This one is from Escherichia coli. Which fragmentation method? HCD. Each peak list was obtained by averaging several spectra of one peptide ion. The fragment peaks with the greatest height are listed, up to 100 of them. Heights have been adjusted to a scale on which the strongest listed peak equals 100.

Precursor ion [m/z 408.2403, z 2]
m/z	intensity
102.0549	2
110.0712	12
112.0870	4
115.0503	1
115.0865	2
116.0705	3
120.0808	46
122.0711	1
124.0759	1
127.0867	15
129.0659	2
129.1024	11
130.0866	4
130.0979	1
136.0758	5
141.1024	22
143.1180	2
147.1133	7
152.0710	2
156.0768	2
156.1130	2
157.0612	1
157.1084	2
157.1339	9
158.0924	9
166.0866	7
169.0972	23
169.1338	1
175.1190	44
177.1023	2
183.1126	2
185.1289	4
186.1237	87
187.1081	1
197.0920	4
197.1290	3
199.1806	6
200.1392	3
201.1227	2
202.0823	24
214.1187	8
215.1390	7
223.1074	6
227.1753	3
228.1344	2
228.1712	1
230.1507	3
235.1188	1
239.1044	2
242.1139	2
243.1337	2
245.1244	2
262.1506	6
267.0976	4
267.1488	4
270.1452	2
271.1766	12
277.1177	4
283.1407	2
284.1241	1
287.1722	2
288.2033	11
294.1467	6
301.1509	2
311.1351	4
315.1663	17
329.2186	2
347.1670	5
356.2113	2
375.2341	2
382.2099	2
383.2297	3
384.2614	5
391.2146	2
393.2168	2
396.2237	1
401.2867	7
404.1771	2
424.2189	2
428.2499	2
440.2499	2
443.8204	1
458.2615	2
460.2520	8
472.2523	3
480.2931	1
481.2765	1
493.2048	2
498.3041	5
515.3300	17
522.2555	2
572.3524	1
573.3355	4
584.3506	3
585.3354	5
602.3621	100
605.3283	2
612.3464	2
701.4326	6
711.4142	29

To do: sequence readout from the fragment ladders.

For precursor m/z 408.2403 and charge 2+: neutral mass 814.466 Da.

Starting from water plus a proton (19.018), the y series reads from the C-terminus:
y1 175.1190: +156.1012 = R
y2 288.2033: +113.0843 = L/I
y3 401.2867: +113.0834 = L/I
y4 515.3300: +114.0433 = N
y5 602.3621: +87.0321 = S
y6 701.4326: +99.0705 = V
Difference between MH+ and the last y ion: 114.04 = N

Start at 1.007 (a proton) and follow the b series from the N-terminus:
b2 214.1187: +213.1114 = a mass that would fit G + R, or N + V
b3 301.1509: +87.0322 = S

matched_peptide = NVSNLLR; calculated_mass = 814.466 Da. The mass differences alone cannot distinguish L from I.

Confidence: near certain, 99%
Assigned peaks: 112.0870 is immonium R-NH3, 157.1084 is y1-H2O, 158.0924 is y1-NH3, 169.0972 is int VS-H2O, 175.1190 is y1, 186.1237 is a2, 187.1081 is int VS, 197.0920 is b2-NH3, 199.1806 is int LL-CO, 200.1392 is int NL-CO, 202.0823 is int SN, 214.1187 is b2, 227.1753 is int LL, 228.1344 is int NL, 271.1766 is y2-NH3, 283.1407 is b3-H2O, 284.1241 is b3-NH3, 288.2033 is y2, 301.1509 is b3, 315.1663 is int SNL, 384.2614 is y3-NH3, 401.2867 is y3, 428.2499 is int SNLL, 498.3041 is y4-NH3, 515.3300 is y4, 584.3506 is y5-H2O, 585.3354 is y5-NH3, 602.3621 is y5, 701.4326 is y6